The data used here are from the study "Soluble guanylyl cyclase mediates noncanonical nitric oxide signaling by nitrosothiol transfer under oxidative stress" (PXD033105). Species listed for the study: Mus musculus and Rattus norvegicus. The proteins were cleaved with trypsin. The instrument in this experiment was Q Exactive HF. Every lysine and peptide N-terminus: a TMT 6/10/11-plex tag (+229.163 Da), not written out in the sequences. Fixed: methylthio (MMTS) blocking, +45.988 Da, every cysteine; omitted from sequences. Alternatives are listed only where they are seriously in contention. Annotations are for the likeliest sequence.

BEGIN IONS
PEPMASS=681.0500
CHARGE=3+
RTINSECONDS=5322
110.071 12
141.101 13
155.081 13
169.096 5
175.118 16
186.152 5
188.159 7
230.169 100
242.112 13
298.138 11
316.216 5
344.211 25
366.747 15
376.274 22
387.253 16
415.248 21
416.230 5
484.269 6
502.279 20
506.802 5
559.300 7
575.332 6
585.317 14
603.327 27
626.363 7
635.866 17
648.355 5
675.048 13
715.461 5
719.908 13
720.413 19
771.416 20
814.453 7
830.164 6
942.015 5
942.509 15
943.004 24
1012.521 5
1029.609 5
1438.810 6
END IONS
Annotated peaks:
ion	m/z
intact tag	230.169
b4	603.327
b1	344.211
y1	376.274
b2	415.248
b3	502.279
b6	771.416
y12 2+ M+1	720.413
y10 2+	635.866
a2	387.253
y4 2+	366.747
b4-H2O	585.317
y12 2+	719.908
PA-CO internal	141.101
p-H2O 3+	675.048
PG internal	155.081
PGS internal	242.112
PAE internal	298.138
b3-H2O	484.269
a4	575.332
y12	1438.810
y7-NH3 2+	506.802
b9	1012.521
PA internal	169.096
a1	316.216
y4-NH3	715.461
Leading candidate: NASTPAPGSPAESLRK - firm
Modifications: only the fixed ones
Elemental formula: C82[13C]8H151N23[15N]2O28
Precursor mass error: -4.3 ppm
Share of listed intensity explained: 77%
Cleavages seen: 8 of 15
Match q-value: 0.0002
Order not fixed by the main ion series: P5-A6, P7-S9, P10-E12, S13-R15